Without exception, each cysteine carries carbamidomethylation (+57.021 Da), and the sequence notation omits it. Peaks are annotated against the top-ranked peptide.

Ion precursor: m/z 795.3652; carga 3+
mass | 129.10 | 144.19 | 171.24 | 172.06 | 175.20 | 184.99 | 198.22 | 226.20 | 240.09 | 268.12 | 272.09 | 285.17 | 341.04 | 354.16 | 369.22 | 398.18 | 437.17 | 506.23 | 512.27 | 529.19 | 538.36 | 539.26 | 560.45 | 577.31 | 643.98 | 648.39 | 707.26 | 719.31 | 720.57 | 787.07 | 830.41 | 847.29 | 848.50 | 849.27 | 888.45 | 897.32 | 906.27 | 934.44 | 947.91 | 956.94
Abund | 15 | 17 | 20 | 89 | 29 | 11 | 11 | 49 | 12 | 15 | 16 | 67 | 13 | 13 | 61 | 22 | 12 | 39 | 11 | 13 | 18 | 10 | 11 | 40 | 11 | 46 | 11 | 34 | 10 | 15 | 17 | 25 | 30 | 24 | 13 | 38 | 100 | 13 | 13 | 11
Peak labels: {"175.20": "y1 +R", "369.22": "y3 +GH", "506.23": "y4 +H", "577.31": "y5 +A", "648.39": "y6 +A", "719.31": "y7 +A", "847.29": "y8 +Q", "934.44": "y9 +S", "707.26": "y13++", "906.27": "y17++", "172.06": "b2 +NG", "285.17": "b3 +I", "830.41": "y8-NH3", "848.50": "y16-H2O++", "268.12": "b3-NH3", "354.16": "b4-H2O"}
Leading candidate: NGISTTPQGDMNSFSQAAAHGHR - firm, 99%
Modified residues: none | Chemical formula: C97H150N34O35S | Monoisotopic mass: 2383.0724 Da | Explained intensity: 61% | Cleavages seen: 12 of 22 | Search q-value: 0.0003 | Observed mass: 2383.074 Da

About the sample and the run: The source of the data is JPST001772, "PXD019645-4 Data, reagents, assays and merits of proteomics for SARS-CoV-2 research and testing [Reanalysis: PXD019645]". Proteins were subjected to digestion with trypsin. MS/MS acquired on Orbitrap Fusion Lumos. Fragments were measured at unit resolution, so match them within 0.5 m/z.